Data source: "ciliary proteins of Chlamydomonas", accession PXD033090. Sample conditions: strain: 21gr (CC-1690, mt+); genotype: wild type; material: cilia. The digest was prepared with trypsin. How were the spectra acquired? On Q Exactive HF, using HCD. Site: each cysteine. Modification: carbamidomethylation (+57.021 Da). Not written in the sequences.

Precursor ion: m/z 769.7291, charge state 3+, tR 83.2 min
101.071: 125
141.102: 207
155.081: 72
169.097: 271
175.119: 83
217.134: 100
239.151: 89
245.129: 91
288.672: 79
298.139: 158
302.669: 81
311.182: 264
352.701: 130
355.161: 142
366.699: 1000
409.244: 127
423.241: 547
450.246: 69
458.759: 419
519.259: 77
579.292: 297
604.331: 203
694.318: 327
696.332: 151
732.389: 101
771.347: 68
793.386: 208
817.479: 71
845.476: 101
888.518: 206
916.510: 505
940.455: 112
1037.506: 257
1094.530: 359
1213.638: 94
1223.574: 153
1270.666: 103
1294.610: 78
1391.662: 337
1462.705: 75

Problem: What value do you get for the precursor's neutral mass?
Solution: With 1.00728 as the proton mass, (m/z − 1.00728) × 3 = 2306.165 Da.

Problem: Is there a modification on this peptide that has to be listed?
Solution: Modifications to report: none.

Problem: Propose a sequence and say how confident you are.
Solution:
  VRPNHQLAPAEGPFVDATTMR (99%)

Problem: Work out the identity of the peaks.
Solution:
- 101.071: Imm-Q
- 141.102: AP-CO internal
- 155.081: GP internal
- 169.097: AP internal
- 175.119: y(1)
- 217.134: PF-CO internal
- 239.151: b(2)-NH3
- 245.129: PF internal
- 298.139: PAE internal
- 302.669: b(5)²⁺
- 355.161: PAEG internal
- 366.699: b(6)²⁺
- 423.241: b(7)²⁺
- 450.246: b(4)-NH3
- 458.759: b(8)²⁺
- 519.259: y(9)²⁺
- 579.292: y(5)
- 604.331: b(5)
- 694.318: y(6)
- 696.332: y(13)²⁺
- 732.389: b(6)
- 793.386: y(7)
- 817.479: a(7)
- 845.476: b(7)
- 888.518: a(8)
- 916.510: b(8)
- 940.455: y(8)
- 1037.506: y(9)
- 1094.530: y(10)
- 1213.638: b(11)
- 1223.574: y(11)
- 1270.666: b(12)
- 1294.610: y(12)
- 1391.662: y(13)
- 1462.705: y(14)

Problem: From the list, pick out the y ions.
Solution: y1, y5, y6, y7, y8, y9, y10, y11, y12, y13 and y14.

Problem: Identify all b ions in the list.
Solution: b5, b6, b7, b8, b11 and b12.